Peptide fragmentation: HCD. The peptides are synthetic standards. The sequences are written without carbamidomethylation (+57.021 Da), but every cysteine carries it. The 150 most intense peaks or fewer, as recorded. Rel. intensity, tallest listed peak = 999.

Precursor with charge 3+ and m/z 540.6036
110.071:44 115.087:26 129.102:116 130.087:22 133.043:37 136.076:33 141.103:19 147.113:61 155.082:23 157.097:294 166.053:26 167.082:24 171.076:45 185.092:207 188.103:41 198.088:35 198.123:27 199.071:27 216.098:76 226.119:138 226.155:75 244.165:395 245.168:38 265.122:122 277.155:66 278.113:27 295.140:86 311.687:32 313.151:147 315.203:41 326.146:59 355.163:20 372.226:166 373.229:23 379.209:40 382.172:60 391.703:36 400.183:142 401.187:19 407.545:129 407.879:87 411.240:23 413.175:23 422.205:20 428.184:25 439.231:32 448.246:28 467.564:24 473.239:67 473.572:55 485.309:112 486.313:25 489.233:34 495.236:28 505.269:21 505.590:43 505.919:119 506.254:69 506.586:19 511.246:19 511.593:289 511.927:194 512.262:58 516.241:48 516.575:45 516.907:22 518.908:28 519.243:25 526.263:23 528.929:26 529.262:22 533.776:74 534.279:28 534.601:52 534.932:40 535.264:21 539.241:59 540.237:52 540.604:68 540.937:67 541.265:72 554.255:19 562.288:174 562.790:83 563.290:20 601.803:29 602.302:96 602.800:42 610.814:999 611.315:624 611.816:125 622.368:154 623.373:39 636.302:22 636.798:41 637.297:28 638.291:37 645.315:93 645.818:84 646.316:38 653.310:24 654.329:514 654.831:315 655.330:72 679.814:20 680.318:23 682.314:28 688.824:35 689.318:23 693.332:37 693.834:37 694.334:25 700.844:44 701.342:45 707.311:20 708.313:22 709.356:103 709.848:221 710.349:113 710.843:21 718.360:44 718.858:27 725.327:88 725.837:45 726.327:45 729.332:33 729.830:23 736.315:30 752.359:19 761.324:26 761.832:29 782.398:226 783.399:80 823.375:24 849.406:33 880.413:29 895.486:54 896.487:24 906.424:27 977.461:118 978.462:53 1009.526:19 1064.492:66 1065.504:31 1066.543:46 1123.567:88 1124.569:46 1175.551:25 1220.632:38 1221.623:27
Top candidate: SPQSPGGNICHLGAPK
Reliability: confident, 99%
PTMs: only the fixed ones
Formula: C68H110N22O22S
Matched intensity: 74%
Precursor neutral mass: 1618.789 Da
Peak assignments: Imm-H (110.07), y(1)-18 (129.10), y(1)-17 (130.09), Imm-C(cam) (133.04), y(1) (147.11), internal PG (155.08), a(2) (157.10), b(2)-18 (167.08), b(2) (185.09), internal QS-28 (188.10), internal QS-18 (198.09), internal PQ-28 (198.12), internal QS (216.10), internal PQ (226.12), y(2)-18 (226.16), y(2) (244.17), y(2) iso1 (245.17), b(3)-18 (295.14), y(6)^2 (311.69), b(3) (313.15), y(3) (315.20), internal PGGN (326.15), y(4) (372.23), y(4) iso1 (373.23), internal HLGA (379.21), b(4)-18 (382.17), y(7)^2 (391.70), b(4) (400.18), b(4) iso1 (401.19), internal PGGNI (439.23), y(8)^2 (448.25), y(5) (485.31), y(5) iso1 (486.31), y(9)^2 (505.27), y(15)^3 (511.59), y(15)^3 iso1 (511.93), y(15)^3 iso2 (512.26), a(6) (526.26), y(10)^2 (533.78), y(10)^2 iso1 (534.28), precursor-18^3 (534.60), precursor-18^3 iso1 (534.93), precursor-18^3 iso2 (535.26), precursor^3 (540.60), precursor^3 iso1 (540.94), b(6) (554.26), y(11)^2 (562.29), y(11)^2 iso1 (562.79), y(11)^2 iso2 (563.29), y(12)-17^2 (602.30), y(12)-17^2 iso1 (602.80), y(12)^2 (610.81), y(12)^2 iso1 (611.32), y(12)^2 iso2 (611.82), y(6) (622.37), y(6) iso1 (623.37), b(13)^2 (653.31), y(13)^2 (654.33), y(13)^2 iso1 (654.83), y(13)^2 iso2 (655.33), b(14)-18^2 (679.81), b(14)-18^2 iso1 (680.32), b(14)^2 (688.82), b(8)-18 (707.31), y(14)-18^2 (709.36), y(14)-17^2 (709.85), y(14)-17^2 iso1 (710.35), y(14)^2 (718.36), y(14)^2 iso1 (718.86), b(8) (725.33), b(8) iso1 (726.33), y(7) (782.40), y(7) iso1 (783.40), y(8) (895.49), y(8) iso1 (896.49), y(9) (1009.53), y(10) (1066.54), y(11) (1123.57), y(11) iso1 (1124.57), y(12) (1220.63)